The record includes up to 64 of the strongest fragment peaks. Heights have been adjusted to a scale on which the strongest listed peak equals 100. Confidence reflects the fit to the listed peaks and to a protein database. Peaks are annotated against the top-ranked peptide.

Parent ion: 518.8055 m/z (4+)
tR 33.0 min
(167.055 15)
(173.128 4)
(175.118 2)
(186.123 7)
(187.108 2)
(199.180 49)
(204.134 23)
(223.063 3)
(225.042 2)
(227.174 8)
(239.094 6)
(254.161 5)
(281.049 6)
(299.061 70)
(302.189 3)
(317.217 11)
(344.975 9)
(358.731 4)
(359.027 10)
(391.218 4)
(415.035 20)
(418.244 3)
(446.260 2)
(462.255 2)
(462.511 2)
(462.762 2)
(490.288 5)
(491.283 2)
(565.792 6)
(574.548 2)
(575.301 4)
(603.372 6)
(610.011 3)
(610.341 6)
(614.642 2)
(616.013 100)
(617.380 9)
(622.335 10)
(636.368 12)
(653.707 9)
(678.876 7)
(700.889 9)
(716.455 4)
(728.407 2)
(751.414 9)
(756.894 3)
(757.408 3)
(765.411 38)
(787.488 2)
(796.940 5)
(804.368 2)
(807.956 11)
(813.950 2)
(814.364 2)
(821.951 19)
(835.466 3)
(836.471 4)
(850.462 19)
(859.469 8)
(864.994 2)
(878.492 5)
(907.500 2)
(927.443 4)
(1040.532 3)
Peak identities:
204.134 → y2 +GK
317.217 → y3 +L
446.260 → y4 +E
575.301 → y5 +E
804.368 → y7 +ND
565.792 → y10²⁺ +AVR
622.335 → y11²⁺ +L
678.876 → y12²⁺ +L
728.407 → y13²⁺ +V
796.940 → y14²⁺ +H
616.013 → y16³⁺ +PR
653.707 → y17³⁺ +I
227.174 → b2 +II
617.380 → b5 +PRH
716.455 → b6 +V
358.731 → b6²⁺
878.492 → b15²⁺
186.123 → y2-H2O
187.108 → y2-NH3
199.180 → a2
254.161 → PR internal
391.218 → PRH internal
490.288 → PRHV internal
603.372 → PRHVL internal
Peptide: IIPRHVLLAVRNDEELGK - 99%
Chemical formula: C92H158N28O26; Calculated mass: 2071.1902 Da; Intensity explained: 47%; Backbone bonds with an ion: 12 of 17

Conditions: The sample originates from Nicotiana benthamiana. Agroinfiltrated leaves; biotin-labelled proteins enriched on streptavidin beads, or GFP-fusions immunoprecipitated with anti-GFP nanobody beads; on-bead or S-trap trypsin digestion; C18 nanoLC, Q Exactive Plus positive mode, top-10 DDA. Conditions of this sample: material: leaf; treatment: vehicle (DMSO). The peptides come from proteins digested with trypsin. MS2 fragmentation method: HCD.